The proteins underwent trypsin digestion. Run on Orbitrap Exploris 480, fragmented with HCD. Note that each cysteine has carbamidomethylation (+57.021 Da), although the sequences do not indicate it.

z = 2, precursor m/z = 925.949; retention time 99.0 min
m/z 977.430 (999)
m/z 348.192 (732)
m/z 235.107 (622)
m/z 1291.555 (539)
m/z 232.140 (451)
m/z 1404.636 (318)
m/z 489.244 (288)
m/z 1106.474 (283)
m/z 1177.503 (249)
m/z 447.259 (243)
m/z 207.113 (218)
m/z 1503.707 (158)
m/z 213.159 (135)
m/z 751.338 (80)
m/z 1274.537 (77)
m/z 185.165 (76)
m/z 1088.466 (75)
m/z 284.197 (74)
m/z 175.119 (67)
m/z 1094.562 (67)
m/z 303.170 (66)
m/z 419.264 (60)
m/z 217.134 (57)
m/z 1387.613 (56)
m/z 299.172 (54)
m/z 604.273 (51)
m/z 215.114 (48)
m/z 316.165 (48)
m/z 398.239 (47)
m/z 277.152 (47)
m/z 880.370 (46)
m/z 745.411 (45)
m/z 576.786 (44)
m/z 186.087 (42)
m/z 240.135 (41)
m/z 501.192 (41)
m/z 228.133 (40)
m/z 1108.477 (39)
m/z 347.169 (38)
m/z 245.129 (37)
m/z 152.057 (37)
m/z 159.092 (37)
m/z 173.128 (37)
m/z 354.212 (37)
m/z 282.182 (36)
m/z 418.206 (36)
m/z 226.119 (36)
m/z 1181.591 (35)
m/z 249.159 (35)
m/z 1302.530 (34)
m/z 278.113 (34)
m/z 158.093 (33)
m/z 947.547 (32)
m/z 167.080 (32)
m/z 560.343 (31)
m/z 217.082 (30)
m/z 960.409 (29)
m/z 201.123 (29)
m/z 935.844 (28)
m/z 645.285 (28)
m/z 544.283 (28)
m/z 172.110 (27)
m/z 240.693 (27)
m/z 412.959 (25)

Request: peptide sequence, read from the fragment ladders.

The precursor m/z of 925.949 at charge 2+ translates to a neutral mass of 1849.883 Da.

The y series goes from the C-terminus, and its starting value is water plus a proton (19.018):
y1 175.119: +156.101 = R
y2 232.140: +57.021 = G
y3 347.169: +115.029 = D
y4 418.206: +71.037 = A
y5 489.244: +71.038 = A
y6 604.273: +115.029 = D
y7 751.338: +147.065 = F
y8 880.370: +129.032 = E
y9 977.430: +97.060 = P
y10 1106.474: +129.044 = E
y11 1177.503: +71.029 = A
y12 1291.555: +114.052 = N
y13 1404.636: +113.081 = L/I
y14 1503.707: +99.071 = V
Interval from the last y ion to the full peptide (MH+): 347.18 = residues left unassigned

b series | from N-terminus | start H+ (1.007):
b2 235.107: +234.100 = tentatively A + Y, or F + S, or H + P, order unknown
b3 348.192: +113.085 = L/I
b4 447.259: +99.067 = V
b5 560.343: +113.084 = L/I

Partial sequence: [gap 234.100]LVLNAEPEFDAADGR. L is written for L/I.

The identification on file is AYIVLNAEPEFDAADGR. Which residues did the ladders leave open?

234.100: AY, 234.100 by calculation
Its calculated mass is 1849.885 Da, and the precursor gives 1849.883.

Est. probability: 0.99
Peaks accounted for:
158.093  y1-NH3
175.119  y1
185.165  internal IV-CO
186.087  internal NA
207.113  a2
213.159  internal IV
215.114  y2-NH3
228.133  internal LN
232.140  y2
235.107  b2
299.172  internal LNA
347.169  y3
348.192  b3
398.239  internal VLNA
418.206  y4
419.264  a4
447.259  b4
489.244  y5
560.343  b5
604.273  y6
751.338  y7
880.370  y8
960.409  y9-NH3
977.430  y9
1088.466  y10-H2O
1106.474  y10
1177.503  y11
1274.537  y12-NH3
1291.555  y12
1387.613  y13-NH3
1404.636  y13
1503.707  y14